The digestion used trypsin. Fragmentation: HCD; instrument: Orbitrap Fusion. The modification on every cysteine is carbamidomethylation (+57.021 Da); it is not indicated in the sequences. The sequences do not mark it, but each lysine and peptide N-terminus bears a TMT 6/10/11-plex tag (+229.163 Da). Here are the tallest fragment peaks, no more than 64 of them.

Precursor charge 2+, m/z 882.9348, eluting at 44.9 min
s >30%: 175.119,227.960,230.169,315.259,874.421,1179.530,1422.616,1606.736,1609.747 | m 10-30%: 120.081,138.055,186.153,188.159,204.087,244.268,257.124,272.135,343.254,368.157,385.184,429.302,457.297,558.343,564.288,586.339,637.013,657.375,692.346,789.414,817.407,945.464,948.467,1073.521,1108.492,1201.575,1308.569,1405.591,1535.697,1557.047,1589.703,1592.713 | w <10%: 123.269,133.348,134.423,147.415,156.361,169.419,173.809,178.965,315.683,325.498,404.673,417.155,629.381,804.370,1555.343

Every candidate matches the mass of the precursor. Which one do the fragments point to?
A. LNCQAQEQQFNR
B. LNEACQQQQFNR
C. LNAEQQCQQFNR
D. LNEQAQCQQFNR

Final answer: B, LNEACQQQQFNR. Matching the b and y ions to the spectrum gives 9 for A, 16 for B, 11 for C and 11 for D.

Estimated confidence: 0.99
Peak identities: 175.119 -> y1 +R | 564.288 -> y4 +QFN | 692.346 -> y5 +Q | 948.467 -> y7 +QQ | 1108.492 -> y8 +C | 1179.530 -> y9 +A | 1308.569 -> y10 +E | 1422.616 -> y11 +N | 343.254 -> b1 +L | 457.297 -> b2 +N | 586.339 -> b3 +E | 657.375 -> b4 +A | 817.407 -> b5 +C | 945.464 -> b6 +Q | 1073.521 -> b7 +Q | 1201.575 -> b8 +Q | 272.135 -> y2-NH3 | 1405.591 -> y11-NH3 | 315.259 -> a1 | 429.302 -> a2 | 558.343 -> a3 | 629.381 -> a4 | 789.414 -> a5 | 874.421 -> prec-NH3²⁺ | 257.124 -> internal QQ | 385.184 -> internal QQQ | 417.155 -> internal CQQ | 120.081 -> imm. F | 230.169 -> cleaved tag